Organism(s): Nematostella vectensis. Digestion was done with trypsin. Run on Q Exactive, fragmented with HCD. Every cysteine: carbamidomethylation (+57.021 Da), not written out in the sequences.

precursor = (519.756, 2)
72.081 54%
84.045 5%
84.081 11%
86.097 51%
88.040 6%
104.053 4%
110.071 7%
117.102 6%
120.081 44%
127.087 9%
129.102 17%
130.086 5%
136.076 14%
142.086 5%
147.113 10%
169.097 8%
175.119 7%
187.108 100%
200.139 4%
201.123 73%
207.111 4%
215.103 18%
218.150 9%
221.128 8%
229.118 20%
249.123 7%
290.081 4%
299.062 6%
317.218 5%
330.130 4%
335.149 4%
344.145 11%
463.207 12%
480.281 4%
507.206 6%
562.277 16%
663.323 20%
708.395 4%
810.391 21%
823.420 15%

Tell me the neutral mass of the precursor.
Neutral mass: 1037.497 Da; formula: (m/z − 1.00728) × 2.

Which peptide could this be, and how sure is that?
DIFTVQCR (99%)

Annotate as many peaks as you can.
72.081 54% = V immonium
84.045 5% = Q-NH3 immonium
84.081 11% = ?
86.097 51% = L/I immonium
88.040 6% = a1
104.053 4% = ?
110.071 7% = ?
117.102 6% = ?
120.081 44% = F immonium
127.087 9% = ?
129.102 17% = ?
130.086 5% = ?
136.076 14% = ?
142.086 5% = ?
147.113 10% = ?
169.097 8% = ?
175.119 7% = y1
187.108 100% = ?
200.139 4% = ?
201.123 73% = a2
207.111 4% = ?
215.103 18% = ?
218.150 9% = ?
221.128 8% = int. FT-CO
229.118 20% = b2
249.123 7% = int. FT
290.081 4% = ?
299.062 6% = ?
317.218 5% = ?
330.130 4% = ?
335.149 4% = y2
344.145 11% = ?
463.207 12% = y3
480.281 4% = ?
507.206 6% = ?
562.277 16% = y4
663.323 20% = y5
708.395 4% = ?
810.391 21% = y6
823.420 15% = ?